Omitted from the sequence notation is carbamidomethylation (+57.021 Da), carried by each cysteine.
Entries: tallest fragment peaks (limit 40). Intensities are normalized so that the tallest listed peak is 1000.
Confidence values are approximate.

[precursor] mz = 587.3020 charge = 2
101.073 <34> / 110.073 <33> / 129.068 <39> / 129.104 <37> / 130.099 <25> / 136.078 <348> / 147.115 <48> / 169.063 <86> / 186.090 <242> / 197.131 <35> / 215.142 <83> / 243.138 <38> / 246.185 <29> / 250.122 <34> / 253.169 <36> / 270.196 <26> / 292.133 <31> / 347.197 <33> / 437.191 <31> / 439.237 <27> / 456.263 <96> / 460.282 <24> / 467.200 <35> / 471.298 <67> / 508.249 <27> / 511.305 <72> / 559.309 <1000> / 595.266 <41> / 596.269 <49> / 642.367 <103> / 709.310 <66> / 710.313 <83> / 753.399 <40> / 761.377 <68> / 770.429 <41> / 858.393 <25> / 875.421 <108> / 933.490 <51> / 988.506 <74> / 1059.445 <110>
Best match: GQINGEDLAEK
Confidence: 99%
Modifications: none
Calculated monoisotopic mass: 1172.5673 Da
Error: +18.8 ppm
Matched intensity: 22%
Bonds covered: 6 of 10
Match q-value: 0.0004
Species: Carnobacterium maltaromaticum
Peak identities: y1 = 147.115 | y3 = 347.197 | y4 = 460.282 | y7 = 761.377 | y8 = 875.421 | y9 = 988.506 | b2 = 186.090 | y1-H2O = 129.104 | y8-NH3 = 858.393 | b2-NH3 = 169.063 | Imm-Q = 101.073

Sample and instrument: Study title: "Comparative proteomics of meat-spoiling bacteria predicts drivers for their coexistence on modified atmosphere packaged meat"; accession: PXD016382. Conditions of this sample: material: bacterial cells; medium: meat simulation medium; time: exponential growth phase. Peptides were generated by digestion with trypsin. Run on Q Exactive HF-X, fragmented with HCD.